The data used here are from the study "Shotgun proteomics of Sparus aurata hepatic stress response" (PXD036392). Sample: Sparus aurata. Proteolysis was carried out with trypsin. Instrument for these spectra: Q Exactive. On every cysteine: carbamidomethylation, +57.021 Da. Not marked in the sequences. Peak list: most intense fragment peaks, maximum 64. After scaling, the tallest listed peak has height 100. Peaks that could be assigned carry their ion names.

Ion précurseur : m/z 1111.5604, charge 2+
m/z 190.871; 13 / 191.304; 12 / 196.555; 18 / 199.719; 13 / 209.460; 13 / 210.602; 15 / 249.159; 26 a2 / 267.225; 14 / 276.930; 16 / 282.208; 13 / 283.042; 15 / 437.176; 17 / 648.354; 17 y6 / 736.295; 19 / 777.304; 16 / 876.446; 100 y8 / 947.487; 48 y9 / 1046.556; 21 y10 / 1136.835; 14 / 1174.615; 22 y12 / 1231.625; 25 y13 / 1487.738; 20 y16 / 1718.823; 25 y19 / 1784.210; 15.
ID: YLAGVSGSGAQGGAVAPMTGTIEK
Assignment confidence: fairly high, 90%
Theoretical neutral mass: 2221.1049 Da
Precursor mass error: +0.6 ppm
Cleavages seen: 8 of 23
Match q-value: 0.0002
Order taken from the database: Y1-V5, S6-S8, G9-Q11, G13-A14, P17-M18, T19-K24